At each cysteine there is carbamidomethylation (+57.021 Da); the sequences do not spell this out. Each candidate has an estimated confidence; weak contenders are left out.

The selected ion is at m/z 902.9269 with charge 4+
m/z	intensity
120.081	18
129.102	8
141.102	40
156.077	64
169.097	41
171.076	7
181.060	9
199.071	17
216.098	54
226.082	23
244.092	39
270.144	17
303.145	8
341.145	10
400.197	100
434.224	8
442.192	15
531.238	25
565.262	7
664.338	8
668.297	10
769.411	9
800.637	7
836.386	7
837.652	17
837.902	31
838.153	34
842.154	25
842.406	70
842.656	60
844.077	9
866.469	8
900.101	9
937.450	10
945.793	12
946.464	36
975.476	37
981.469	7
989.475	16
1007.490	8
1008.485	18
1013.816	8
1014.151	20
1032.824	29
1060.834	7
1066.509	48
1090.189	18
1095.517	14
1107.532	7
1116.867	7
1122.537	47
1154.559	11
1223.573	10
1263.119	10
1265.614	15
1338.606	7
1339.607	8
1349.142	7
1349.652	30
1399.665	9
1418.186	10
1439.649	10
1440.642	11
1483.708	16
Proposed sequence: NEPATGDSPPLCRPSTTYTRLAAMANPAHMPFH (prob. 0.90)
Modified residues: only the fixed ones | Theoretical neutral mass: 3607.6759 Da | Mass error: +0.7 ppm | Intensity explained: 66% | Protein: Nucleoporin SEH1 (LOC113505304, A0A7E5WSG7) | Position in protein: 345-377 | Order not fixed by the main ion series: N1-E2, P9-R13, P14-N26, P27-A28
Interpreted peaks: immonium F 120.081, int PA-CO 141.102, y1 156.077, int PA 169.097, a2 216.098, b2-H2O 226.082, b2 244.092, int PAT 270.144, y2 303.145, b3 341.145, y3 400.197, int PATGD 442.192, y4 531.238, y5 668.297, y7 836.386, y31++++ 842.154, y31++++ isotope 842.406, y31++++ 2nd isotope 842.656, y25+++ 946.464, y26+++ 975.476, y27+++ 1013.816, y27+++ isotope 1014.151, y28+++ 1032.824, y29+++ 1066.509, y30+++ 1090.189, y20++ 1107.532, y31+++ 1122.537

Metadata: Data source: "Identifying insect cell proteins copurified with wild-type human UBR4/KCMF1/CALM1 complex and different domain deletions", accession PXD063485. Sample: Trichoplusia ni. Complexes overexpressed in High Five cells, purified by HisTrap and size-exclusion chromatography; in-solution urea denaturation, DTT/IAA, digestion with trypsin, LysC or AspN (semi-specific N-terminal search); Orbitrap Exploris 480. Recorded for this sample: strain: High Five cells; material: purified recombinant human UBR4/KCMF1/CALM1 complex with copurified insect proteins; extract: HisTrap affinity and size-exclusion purification. The proteins underwent trypsin digestion. The peptide ions were fragmented by HCD; the mass spectrometer was Orbitrap Exploris 480.